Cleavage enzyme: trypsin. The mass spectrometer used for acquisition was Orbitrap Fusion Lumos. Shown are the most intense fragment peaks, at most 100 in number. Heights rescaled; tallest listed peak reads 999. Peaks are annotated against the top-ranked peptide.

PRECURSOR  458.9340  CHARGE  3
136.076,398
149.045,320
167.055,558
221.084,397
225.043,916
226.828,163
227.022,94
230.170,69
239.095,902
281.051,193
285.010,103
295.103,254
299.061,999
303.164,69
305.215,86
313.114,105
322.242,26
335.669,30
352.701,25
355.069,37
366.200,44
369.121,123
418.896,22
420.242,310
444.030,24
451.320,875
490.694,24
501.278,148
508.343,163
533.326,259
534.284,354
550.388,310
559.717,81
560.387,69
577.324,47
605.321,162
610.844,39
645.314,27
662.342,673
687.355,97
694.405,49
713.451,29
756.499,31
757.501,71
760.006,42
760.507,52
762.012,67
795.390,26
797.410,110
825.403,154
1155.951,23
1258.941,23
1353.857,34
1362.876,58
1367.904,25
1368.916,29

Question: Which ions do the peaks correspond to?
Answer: 451.320 (y(1) +K[TMTpro]), 550.388 (y(2) +V), 713.451 (y(3) +Y), 420.242 (b(1) +[TMTpro]-D), 534.284 (b(2) +N), 605.321 (b(3) +A), 662.342 (b(4) +G), 825.403 (b(5) +Y), 645.314 (b(4)-NH3), 577.324 (a(3)), 797.410 (a(5)), 136.076 (immonium Y), 305.215 (cleaved tag)

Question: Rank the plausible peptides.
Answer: [TMTpro]-DNAGYVK[TMTpro]
Match probability: 99%

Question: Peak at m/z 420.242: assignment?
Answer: At m/z 420.242 the ion is b(1), which denotes the first residue (D), charge 1+.

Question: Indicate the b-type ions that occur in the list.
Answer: b1, b2, b3, b4 and b5.

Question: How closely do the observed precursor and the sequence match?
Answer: The calculated m/z equals 458.9339; accordingly, the error equals +0.1 ppm.

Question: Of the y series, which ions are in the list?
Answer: y1, y2 and y3.